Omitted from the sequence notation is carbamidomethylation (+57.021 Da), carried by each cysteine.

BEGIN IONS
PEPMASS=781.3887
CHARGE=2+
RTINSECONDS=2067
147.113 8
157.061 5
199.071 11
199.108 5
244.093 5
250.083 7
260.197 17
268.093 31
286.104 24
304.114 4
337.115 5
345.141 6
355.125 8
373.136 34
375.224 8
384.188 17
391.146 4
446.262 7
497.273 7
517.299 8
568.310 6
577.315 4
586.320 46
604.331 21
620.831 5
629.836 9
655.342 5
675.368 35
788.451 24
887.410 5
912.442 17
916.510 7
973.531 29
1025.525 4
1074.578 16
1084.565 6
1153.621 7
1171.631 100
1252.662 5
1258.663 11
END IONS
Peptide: (ac)-SSSSPTGQIASAADIK (almost certain)
Mods: acetylation on the N-terminus | Theoretical neutral mass: 1560.7631 Da | Error: -0.2 ppm | Intensity explained: 83% | Bond coverage: 13 of 15 | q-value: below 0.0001 | Observed mass: 1560.763 Da | Residues the ladder does not order: S1-S3
Annotated peaks: {"147.113": "y(1)", "260.197": "y(2)", "375.224": "y(3)", "446.262": "y(4)", "517.299": "y(5)", "604.331": "y(6)", "675.368": "y(7)", "788.451": "y(8)", "916.510": "y(9)", "973.531": "y(10)", "1074.578": "y(11)", "1171.631": "y(12)", "586.320": "y(12)²⁺", "1258.663": "y(13)", "629.836": "y(13)²⁺", "304.114": "b(3)", "391.146": "b(4)", "887.410": "b(9)", "1153.621": "y(12)-H2O", "577.315": "y(12)-H2O²⁺", "620.831": "y(13)-H2O²⁺", "199.071": "b(2)-H2O", "286.104": "b(3)-H2O", "373.136": "b(4)-H2O", "199.108": "PT internal", "345.141": "SAAD internal", "384.188": "PTGQ internal", "497.273": "PTGQI internal", "568.310": "PTGQIA internal"}

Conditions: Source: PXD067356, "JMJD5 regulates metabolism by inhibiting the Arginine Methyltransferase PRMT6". Species in the dataset: Homo sapiens and Mus musculus. Conditions of this sample: genotype: JMJD5 wild type. The sample was digested using trypsin. The instrument in this experiment was Orbitrap Fusion Lumos; ions were fragmented by HCD.